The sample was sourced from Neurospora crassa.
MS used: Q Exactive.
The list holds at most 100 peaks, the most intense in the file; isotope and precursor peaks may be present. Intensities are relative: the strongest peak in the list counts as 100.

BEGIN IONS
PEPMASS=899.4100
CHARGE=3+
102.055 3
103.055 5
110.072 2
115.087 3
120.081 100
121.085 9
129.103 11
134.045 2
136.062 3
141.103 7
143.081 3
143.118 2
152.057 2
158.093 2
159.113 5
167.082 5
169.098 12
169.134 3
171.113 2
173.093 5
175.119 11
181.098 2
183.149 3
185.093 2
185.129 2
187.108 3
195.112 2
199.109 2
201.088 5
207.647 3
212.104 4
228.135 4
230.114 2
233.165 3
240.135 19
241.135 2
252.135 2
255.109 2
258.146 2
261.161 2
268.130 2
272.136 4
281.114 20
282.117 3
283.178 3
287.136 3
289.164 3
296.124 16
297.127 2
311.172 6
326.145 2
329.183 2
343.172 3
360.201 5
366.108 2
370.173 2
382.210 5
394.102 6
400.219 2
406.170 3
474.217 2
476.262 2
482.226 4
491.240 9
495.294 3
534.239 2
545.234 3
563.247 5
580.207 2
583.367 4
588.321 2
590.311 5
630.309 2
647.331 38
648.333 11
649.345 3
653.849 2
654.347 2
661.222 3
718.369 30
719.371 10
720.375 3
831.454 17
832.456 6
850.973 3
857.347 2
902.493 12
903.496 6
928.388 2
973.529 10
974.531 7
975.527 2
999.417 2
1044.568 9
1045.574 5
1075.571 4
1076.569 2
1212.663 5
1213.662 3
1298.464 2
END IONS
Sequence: SVPS(ph)EPSTPVAAS(ph)NPAAAAIAGVMANR [unlikely]; alternatively S(ph)VPSEPSTPVAAS(ph)NPAAAAIAGVMANR [unlikely]; alternatively SVPS(ph)EPST(ph)PVAASNPAAAAIAGVMANR [unlikely]; alternatively SVPS(ph)EPS(ph)TPVAASNPAAAAIAGVMANR [unlikely]
Same sequence; the site is what is uncertain.
Neutral mass: 2695.208 Da
Fragment matches (best match):
102.06: imm E
158.09: y1-NH3
159.11: a2
169.10: b2-H2O
175.12: y1
187.11: b2
228.14: int(AGV)
240.14: int(PAA)
241.14: int(PAA) M+1
272.14: y2-NH3
289.16: y2
311.17: int(PAAA)
343.17: y3-NH3
360.20: y3
382.21: int(PAAAA)
394.10: int(PS(ph)E)
474.22: y4-NH3
482.23: b5-H3PO4
491.24: y4
495.29: int(PAAAAI)
580.21: b5
590.31: y5
630.31: y6-NH3
647.33: y6
648.33: y6 M+1
649.35: y6 M+2
718.37: y7
719.37: y7 M+1
720.38: y7 M+2
831.45: y8
832.46: y8 M+1
902.49: y9
903.50: y9 M+1
973.53: y10
974.53: y10 M+1
975.53: y10 M+2
1044.57: y11
1045.57: y11 M+1
1212.66: y13
1213.66: y13 M+1